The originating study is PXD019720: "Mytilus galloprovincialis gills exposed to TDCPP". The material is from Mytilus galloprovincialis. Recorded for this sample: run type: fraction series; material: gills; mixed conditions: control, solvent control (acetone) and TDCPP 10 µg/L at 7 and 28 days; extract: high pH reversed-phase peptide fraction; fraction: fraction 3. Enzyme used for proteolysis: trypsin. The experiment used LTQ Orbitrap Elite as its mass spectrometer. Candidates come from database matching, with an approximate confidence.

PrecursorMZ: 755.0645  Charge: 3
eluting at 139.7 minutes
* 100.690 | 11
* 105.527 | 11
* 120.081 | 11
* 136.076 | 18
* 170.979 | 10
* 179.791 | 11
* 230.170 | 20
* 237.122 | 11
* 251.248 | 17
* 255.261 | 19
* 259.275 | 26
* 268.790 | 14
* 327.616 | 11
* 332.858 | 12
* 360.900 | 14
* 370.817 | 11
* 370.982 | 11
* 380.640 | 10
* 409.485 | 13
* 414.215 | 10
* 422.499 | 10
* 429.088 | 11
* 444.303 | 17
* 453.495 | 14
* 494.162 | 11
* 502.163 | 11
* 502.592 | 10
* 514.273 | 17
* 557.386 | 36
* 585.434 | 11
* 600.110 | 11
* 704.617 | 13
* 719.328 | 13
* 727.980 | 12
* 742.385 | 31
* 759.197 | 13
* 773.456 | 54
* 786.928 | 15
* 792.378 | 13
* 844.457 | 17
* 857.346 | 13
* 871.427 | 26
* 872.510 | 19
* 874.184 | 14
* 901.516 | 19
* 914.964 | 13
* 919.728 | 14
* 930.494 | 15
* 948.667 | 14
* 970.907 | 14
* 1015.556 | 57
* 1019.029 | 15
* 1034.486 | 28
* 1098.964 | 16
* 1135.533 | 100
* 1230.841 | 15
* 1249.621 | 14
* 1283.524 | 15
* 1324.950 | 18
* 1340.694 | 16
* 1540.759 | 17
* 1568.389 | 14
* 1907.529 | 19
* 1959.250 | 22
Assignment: [TMT6plex]-TLLTDQNITYEEVNAGPR
P(correct): 0.99
PTMs: a TMT 6/10/11-plex tag on the N-terminus
Chemical formula: C95[13C]4H160N25[15N]O34
Monoisotopic mass: 2262.1695 Da
Ions assigned:
ion	m/z
imm Y	136.076
tag ion	230.170
b(2)	444.303
y(5)	514.273
b(3)	557.386
y(7)	742.385
b(5)	773.456
y(8)	871.427
b(6)	901.516
b(7)	1015.556
y(9)	1034.486
y(10)	1135.533